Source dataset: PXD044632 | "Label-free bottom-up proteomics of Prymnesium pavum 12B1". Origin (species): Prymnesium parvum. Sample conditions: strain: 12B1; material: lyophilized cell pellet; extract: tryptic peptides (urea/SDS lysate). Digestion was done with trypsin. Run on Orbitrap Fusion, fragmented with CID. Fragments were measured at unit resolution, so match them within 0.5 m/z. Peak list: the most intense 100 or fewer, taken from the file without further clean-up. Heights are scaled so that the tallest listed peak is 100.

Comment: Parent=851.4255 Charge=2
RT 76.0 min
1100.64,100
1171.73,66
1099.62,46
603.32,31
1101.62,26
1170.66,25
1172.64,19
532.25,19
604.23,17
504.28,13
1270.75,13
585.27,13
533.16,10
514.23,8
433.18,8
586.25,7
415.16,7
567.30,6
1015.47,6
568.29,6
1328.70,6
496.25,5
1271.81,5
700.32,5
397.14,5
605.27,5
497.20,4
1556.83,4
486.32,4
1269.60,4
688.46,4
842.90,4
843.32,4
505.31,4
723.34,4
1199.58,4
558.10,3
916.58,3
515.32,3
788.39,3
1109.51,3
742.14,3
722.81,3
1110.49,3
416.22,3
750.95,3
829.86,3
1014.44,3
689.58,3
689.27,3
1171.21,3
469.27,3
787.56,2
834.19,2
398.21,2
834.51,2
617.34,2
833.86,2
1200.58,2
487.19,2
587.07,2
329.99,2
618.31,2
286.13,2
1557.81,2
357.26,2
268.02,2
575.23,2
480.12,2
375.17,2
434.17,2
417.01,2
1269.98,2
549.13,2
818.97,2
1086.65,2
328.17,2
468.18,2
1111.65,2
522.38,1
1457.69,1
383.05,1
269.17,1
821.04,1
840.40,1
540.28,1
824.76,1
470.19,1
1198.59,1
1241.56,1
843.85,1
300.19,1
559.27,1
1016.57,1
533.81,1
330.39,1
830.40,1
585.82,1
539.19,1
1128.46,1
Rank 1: DSTEVAPSQVALEEVK (0.99)
Formula: C72H120N18O29
Error: -6.1 ppm
Bond coverage: 8 of 15
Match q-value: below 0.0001
Protein match: Uncharacterized protein (AB1Y20_023395, A0AB34JDT7)
Organism: Prymnesium parvum
Precursor neutral mass: 1700.836 Da
Residues the ladder does not order: D1-E4, S8-Q9, E13-K16
Ions assigned: 504.28 -> y4 | 617.34 -> y5 +L | 688.46 -> y6 +A | 787.56 -> y7 +V | 1099.62 -> y10 +PSQ | 1170.66 -> y11 +A | 433.18 -> b4 | 532.25 -> b5 +V | 603.32 -> b6 +A | 700.32 -> b7 +P | 1014.44 -> b10 +SQV | 1198.59 -> b12 +AL | 486.32 -> y4-H2O | 286.13 -> b3-H2O | 415.16 -> b4-H2O | 514.23 -> b5-H2O | 585.27 -> b6-H2O | 416.22 -> b4-H2O isotope | 434.17 -> b4 isotope | 505.31 -> y4 isotope | 515.32 -> b5-H2O isotope